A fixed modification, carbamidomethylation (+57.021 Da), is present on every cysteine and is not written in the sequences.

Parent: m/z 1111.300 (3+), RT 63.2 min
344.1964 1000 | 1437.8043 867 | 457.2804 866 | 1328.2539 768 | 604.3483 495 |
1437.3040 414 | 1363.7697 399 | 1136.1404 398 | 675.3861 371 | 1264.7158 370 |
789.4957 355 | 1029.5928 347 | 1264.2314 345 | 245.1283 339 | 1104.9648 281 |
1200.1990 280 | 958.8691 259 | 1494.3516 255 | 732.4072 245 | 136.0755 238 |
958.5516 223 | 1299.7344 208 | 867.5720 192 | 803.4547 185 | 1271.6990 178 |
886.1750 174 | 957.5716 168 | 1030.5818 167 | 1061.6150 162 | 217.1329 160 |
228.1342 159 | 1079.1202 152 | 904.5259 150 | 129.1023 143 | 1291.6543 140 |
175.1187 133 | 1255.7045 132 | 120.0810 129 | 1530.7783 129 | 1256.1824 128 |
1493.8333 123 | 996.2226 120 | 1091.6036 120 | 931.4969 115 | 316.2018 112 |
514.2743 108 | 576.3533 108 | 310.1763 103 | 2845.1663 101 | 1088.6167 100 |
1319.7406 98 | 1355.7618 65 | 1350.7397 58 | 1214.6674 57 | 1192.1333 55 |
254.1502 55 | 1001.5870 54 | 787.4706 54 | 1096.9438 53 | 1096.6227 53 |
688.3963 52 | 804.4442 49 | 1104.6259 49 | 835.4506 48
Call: (ac)-FGVIFAGAQKNVGSAGVTVVIVRDDLLGFALR
How sure: 90%
Molecular formula: C153H247N41O42
Theoretical neutral mass: 3330.8452 Da
Bond coverage: 14 of 31
From protein: Phosphoserine aminotransferase (PSAT1, Q9Y617)
Taxon: Homo sapiens
Residues whose order the peaks leave open: F1-V3, N11-S14, A15-I21, R23-D24, L26-L31
Fragment annotation: 175.1187 [y1], 789.4957 [y7], 904.5259 [y8], 957.5716 [y18++], 1136.1404 [y22++], 1200.1990 [y23++], 1264.2314 [y24++], 1299.7344 [y25++], 1328.2539 [y26++], 1363.7697 [y27++], 1437.3040 [y28++], 1493.8333 [y29++], 1029.5928 [b21++], 1079.1202 [b22++], 1214.6674 [b24++], 1255.7045 [y24-NH3++], 1319.7406 [b26-H2O++], 228.1342 [internal AGV], 120.0810 [Imm-F], 1437.8043 [y28++ isotope]

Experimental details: This one is from Homo sapiens. The digest was prepared with trypsin. Fragmentation technique: HCD.